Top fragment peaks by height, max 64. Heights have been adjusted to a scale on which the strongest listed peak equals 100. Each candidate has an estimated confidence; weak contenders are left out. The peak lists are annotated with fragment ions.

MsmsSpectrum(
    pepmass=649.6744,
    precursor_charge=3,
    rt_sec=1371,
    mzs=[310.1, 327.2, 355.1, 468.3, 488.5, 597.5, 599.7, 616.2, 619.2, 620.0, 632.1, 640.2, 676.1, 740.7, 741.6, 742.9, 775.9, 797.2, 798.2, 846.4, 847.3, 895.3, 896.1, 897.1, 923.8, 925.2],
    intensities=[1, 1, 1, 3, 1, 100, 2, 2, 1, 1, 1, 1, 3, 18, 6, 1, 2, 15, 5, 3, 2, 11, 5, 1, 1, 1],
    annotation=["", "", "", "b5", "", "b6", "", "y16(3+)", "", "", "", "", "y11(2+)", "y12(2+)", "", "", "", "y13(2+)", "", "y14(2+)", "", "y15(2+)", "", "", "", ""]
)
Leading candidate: TGPVIEIFDIEDSVEKR, probability 0.99
Formula: C86H139N21O30 | Theoretical neutral mass: 1945.9997 Da | Precursor error: +0.9 ppm | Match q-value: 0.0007 | Measured neutral mass: 1946.001 Da

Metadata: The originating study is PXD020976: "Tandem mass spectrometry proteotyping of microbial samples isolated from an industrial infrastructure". The protease here was trypsin. The instrument used was LTQ Orbitrap. Fragment tolerance: 0.5 m/z.